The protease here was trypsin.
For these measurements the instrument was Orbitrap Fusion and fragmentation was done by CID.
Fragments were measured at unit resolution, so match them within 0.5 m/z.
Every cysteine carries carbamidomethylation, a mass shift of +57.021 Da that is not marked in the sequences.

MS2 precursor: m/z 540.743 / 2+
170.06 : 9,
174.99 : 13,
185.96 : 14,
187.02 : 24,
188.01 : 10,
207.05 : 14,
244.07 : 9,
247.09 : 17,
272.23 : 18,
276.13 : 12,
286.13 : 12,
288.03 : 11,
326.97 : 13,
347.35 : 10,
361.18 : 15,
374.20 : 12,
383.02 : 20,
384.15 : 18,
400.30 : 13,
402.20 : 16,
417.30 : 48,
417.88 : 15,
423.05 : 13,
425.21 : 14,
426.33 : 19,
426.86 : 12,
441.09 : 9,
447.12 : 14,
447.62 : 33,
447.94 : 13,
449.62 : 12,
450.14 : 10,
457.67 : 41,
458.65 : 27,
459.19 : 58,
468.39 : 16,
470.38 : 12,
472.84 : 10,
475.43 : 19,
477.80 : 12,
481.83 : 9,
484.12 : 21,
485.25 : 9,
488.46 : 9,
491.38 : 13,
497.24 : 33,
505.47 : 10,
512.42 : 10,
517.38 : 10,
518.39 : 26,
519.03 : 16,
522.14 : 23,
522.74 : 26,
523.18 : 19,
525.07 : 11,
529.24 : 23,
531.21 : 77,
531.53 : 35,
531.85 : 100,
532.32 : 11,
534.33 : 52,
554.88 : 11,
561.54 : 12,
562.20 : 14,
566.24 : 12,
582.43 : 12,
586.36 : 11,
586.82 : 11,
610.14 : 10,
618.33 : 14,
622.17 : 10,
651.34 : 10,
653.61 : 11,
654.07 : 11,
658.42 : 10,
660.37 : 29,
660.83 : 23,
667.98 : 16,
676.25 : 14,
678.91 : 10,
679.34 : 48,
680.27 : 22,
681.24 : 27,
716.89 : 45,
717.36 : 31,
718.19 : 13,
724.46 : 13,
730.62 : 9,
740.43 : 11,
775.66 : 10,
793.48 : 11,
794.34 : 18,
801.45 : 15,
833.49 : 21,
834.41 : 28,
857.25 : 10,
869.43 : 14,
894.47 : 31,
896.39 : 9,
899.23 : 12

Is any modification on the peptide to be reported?
None.

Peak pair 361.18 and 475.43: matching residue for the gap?
Taking the difference yields 114.25, in agreement with asparagine (N), residue mass 114.04.

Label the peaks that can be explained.
174.99	y1 +R
361.18	y2 +W
475.43	y3 +N
622.17	y4 +F
679.34	y5 +G
894.47	y8 +SGA
447.62	y8++
187.02	b2 +GE
402.20	b5 +SGA
459.19	b6 +G
531.85	parent-H2O++
680.27	y5 iso1

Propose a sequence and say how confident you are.
GESGAGFNWR (98%)